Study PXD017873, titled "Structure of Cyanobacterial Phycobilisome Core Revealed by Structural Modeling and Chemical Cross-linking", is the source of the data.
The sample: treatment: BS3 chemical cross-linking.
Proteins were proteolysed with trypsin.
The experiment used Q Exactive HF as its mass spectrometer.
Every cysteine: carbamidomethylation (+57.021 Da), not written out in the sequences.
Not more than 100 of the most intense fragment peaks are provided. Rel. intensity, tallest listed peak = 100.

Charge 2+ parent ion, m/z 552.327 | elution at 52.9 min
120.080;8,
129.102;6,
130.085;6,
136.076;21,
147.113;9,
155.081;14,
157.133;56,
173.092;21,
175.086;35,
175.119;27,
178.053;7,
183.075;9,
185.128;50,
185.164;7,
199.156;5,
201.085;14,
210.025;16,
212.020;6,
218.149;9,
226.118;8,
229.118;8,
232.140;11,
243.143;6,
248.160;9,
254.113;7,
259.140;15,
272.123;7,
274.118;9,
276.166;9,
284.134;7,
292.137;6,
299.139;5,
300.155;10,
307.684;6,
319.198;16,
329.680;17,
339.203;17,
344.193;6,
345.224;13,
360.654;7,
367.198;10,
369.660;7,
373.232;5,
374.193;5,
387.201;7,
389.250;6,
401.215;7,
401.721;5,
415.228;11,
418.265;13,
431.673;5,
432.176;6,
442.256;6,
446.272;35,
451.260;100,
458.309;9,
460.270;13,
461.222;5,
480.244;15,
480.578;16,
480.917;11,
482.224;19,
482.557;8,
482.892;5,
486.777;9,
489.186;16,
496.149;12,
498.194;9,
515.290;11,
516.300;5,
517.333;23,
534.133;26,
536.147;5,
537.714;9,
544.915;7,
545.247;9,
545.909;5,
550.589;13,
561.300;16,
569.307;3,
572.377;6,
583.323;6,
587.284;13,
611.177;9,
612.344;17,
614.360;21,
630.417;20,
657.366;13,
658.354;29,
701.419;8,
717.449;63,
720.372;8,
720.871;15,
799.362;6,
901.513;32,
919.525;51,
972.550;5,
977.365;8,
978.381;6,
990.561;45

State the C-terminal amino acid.
Lysine, i.e. K.

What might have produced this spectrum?
IAW(ox)SIVVATK
Certainty: highly likely, 90%

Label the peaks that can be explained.
451.260 is y8-H2O 2+, 717.449 is y7, 157.133 is a2, 919.525 is y8, 185.128 is b2, 990.561 is y9, 901.513 is y8-H2O, 517.333 is y5, 630.417 is y6, 319.198 is y3, 418.265 is y4, 460.270 is y8 2+, 147.113 is y1, 248.160 is y2, 486.777 is y9-H2O 2+, 387.201 is b3, 129.102 is y1-H2O, 130.085 is y1-NH3, 972.550 is y9-H2O, 569.307 is b5-H2O

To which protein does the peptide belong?
Phycobilisome rod-core linker polypeptide CpcG (cpcG, P73093), residues 123 to 132.

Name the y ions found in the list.
y1, y2, y3, y4, y5, y6, y7, y8 and y9.

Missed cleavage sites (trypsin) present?
No missed sites.

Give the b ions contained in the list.
b2 and b3.